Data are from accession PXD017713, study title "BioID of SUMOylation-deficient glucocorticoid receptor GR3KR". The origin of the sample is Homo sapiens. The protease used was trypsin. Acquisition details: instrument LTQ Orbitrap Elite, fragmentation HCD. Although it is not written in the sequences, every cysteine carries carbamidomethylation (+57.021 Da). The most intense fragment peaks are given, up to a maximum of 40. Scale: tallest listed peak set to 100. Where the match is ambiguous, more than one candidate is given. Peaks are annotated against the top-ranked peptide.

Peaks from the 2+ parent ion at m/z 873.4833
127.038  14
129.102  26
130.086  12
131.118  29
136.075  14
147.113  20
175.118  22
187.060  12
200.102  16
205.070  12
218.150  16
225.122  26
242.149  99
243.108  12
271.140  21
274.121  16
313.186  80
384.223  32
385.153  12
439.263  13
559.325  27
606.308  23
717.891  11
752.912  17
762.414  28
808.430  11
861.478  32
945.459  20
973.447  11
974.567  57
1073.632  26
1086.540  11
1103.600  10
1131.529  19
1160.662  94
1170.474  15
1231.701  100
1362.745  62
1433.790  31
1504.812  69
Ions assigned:
147.113	y1 +K
606.308	y6
762.414	y7 +R
861.478	y8 +V
974.567	y9 +I
1073.632	y10 +V
1160.662	y11 +S
1231.701	y12 +A
1362.745	y13 +M
1433.790	y14 +A
1504.812	y15 +A
752.912	y15++
242.149	b2 +LQ
313.186	b3 +A
384.223	b4 +A
129.102	y1-H2O
130.086	y1-NH3
808.430	y16-NH3++
225.122	b2-NH3
200.102	QA internal
271.140	QAA internal
274.121	AAM internal
Possible peptides:
- LQAAMASVIVRPSSSTK (confidence 0.99)
Modified residues: none; Chemical formula: C74H132N22O24S; Calculated mass: 1744.9506 Da; Intensity explained: 76%; Bond coverage: 11 of 16; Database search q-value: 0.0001; Residues the ladder does not order: L1-Q2, P12-T16